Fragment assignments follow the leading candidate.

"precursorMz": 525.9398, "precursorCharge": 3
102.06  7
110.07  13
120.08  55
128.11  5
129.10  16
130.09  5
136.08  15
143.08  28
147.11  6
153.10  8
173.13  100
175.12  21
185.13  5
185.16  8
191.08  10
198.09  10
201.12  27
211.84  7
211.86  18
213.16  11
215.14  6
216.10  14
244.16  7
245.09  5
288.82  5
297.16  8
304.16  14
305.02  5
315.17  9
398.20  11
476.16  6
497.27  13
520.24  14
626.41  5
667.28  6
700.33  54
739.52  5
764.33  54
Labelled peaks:
173.13 a2+
700.33 y6-CH4SO+
764.33 y6+
201.12 b2+
175.12 y1+
304.16 y2+
520.24 y4+
216.10 int(NT)
497.27 b5-H2O+
213.16 int(VL)
398.20 b4-H2O+
198.09 int(NT-H2O)
315.17 b3+
185.16 int(VL-CO)
297.16 b3-H2O+
102.06 immonium E
245.09 int(PM(ox))
185.13 int(LA)
Proposed sequence: SLNTVLALPM(ox)SEER
Conf.: confident, 99%
Mods: oxidation on M10; Molecular formula: C66H114N18O24S; Calculated mass: 1574.7974 Da; Precursor error: +0.1 ppm; Share of listed intensity explained: 62%; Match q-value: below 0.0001; Protein match: Phenylalanine--tRNA ligase beta subunit (pheT, P17922); Precursor neutral mass: 1574.798 Da; Residues whose order the peaks leave open: S1-L2, T4-L8, P9-M10, S11-E12

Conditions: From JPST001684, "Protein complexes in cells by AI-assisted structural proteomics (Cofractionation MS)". Sample origin: Bacillus subtilis subsp. subtilis str. 168. Digestion was done with trypsin. Instrument: Q Exactive.